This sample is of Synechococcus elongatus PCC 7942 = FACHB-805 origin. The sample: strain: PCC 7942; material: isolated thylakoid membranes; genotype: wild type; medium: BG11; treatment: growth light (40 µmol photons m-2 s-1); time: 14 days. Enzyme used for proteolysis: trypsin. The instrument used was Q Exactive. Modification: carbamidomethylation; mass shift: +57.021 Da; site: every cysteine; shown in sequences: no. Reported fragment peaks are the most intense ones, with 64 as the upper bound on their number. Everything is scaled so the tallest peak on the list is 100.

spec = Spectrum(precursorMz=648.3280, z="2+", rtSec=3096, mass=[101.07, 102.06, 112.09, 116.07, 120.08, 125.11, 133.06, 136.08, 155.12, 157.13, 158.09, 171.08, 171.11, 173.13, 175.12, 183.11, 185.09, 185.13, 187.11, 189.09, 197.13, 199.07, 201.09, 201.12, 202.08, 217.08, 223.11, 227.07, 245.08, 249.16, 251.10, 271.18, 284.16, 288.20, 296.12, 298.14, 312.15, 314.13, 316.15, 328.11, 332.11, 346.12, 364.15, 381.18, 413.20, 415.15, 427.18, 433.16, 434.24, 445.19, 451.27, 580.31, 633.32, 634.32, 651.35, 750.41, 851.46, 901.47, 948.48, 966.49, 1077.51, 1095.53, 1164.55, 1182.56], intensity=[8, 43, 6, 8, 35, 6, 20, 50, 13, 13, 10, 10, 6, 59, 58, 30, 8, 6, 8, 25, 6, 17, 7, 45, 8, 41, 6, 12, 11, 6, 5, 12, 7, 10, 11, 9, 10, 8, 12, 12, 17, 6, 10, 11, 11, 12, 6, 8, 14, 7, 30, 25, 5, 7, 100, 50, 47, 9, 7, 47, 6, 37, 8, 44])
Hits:
1. LSEDTVAEYLR (99%)
Elemental formula: C56H90N14O21
Theoretical neutral mass: 1294.6405 Da
Matched intensity: 80%
Bonds covered: 10 of 10
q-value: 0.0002
Source protein: Aconitate hydratase B (Synpcc7942_0903, Q31PT6)
Residues: 601-611
Taxon: Synechococcus elongatus
Neutral mass: 1294.641 Da
What each peak is: 102.06 = immonium E; 112.09 = immonium R-17; 136.08 = immonium Y; 158.09 = y1-17; 171.11 = internal VA; 173.13 = a2; 175.12 = y1; 183.11 = b2-18; 189.09 = internal SE-28; 199.07 = internal SE-18; 201.09 = internal AE; 201.12 = b2; 217.08 = internal SE; 227.07 = internal ED-18; 245.08 = internal ED; 271.18 = y2-17; 288.20 = y2; 298.14 = internal DTV-18; 312.15 = b3-18; 316.15 = internal DTV; 328.11 = internal EDT-18; 332.11 = internal SED; 346.12 = internal EDT; 364.15 = internal AEY; 427.18 = b4-18; 433.16 = internal SEDT; 434.24 = y3-17; 445.19 = b4; 451.27 = y3; 580.31 = y4; 634.32 = y5-17; 651.35 = y5; 750.41 = y6; 851.46 = y7; 948.48 = y8-18; 966.49 = y8; 1095.53 = y9; 1164.55 = y10-18; 1182.56 = y10